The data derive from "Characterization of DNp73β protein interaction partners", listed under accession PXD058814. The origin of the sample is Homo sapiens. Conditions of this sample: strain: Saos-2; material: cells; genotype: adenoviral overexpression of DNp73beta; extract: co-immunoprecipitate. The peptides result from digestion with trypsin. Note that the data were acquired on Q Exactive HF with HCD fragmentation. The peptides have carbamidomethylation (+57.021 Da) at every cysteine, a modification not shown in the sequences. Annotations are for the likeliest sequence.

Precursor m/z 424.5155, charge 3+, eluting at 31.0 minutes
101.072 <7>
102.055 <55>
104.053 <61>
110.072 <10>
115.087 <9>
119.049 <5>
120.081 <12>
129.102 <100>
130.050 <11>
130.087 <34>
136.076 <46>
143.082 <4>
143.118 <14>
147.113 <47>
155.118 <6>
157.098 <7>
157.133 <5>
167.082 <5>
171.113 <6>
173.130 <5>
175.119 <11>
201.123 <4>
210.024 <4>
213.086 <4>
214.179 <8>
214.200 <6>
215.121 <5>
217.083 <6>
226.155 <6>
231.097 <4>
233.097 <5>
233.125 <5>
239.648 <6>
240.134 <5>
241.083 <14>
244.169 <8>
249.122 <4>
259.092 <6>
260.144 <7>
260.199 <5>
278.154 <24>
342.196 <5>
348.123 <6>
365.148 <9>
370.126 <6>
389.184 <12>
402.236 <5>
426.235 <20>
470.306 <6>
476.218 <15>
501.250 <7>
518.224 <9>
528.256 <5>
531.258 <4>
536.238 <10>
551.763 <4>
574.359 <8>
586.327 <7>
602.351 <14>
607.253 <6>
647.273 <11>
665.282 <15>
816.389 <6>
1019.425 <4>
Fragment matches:
- y1 +K, 147.113
- y2 +M, 278.154
- y4 +EE, 536.238
- y5 +E, 665.282
- b2 +KM, 260.144
- b4 +SE, 476.218
- b5 +M, 607.253
- y1-18, 129.102
- y1-17, 130.087
- y3-18, 389.184
- y4-18, 518.224
- y5-18, 647.273
- MSE internal, 348.123
- immonium E, 102.055
- immonium M, 104.053
Suggested sequence: KMSEMEEEMK 99%
Modifications: none
Matched intensity: 52%
Cleavages seen: 6 of 9
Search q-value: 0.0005
Protein: Protein phosphatase 1 regulatory subunit 12B (PPP1R12B, O60237)
Organism: Homo sapiens